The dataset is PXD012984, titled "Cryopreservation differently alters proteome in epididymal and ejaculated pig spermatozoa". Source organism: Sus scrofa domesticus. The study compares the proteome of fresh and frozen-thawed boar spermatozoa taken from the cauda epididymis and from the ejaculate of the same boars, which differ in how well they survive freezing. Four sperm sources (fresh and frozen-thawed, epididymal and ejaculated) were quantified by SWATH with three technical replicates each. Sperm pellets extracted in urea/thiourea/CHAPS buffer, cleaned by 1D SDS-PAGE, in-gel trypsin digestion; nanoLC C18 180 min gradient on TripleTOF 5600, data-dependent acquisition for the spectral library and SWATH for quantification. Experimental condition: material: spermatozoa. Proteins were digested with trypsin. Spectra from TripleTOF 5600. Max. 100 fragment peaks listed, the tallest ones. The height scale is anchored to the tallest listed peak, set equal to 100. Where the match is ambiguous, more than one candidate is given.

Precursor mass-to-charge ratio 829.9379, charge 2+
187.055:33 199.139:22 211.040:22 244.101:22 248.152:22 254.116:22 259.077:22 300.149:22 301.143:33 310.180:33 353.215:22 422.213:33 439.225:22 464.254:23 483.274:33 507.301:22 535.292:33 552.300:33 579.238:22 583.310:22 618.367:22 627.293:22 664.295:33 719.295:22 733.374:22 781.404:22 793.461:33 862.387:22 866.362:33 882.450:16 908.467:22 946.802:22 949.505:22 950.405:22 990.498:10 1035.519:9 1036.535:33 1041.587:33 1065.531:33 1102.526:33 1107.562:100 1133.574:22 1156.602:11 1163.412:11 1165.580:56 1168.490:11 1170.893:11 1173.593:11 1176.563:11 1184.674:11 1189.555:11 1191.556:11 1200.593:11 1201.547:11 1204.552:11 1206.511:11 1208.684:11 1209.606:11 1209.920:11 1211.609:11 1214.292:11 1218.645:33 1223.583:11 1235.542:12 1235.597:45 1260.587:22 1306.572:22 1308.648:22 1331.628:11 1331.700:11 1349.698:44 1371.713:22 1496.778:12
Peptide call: [Gln->pyro-Glu]-QKLAQAQDALDALYK
Est. probability: 98%
PTMs: cyclisation to pyroglutamate on the N-terminus | Elemental formula: C74H119N19O24 | Mass error: -3.8 ppm | Share of listed intensity explained: 21% | Observed mass: 1657.861 Da
Annotated peaks:
- y2, 310.180
- b3, 353.215
- b5-NH3, 535.292
- y8, 908.467
- y9, 1036.535
- y10, 1107.562
- b11, 1165.580
- b13-H2O, 1331.700
- b13, 1349.698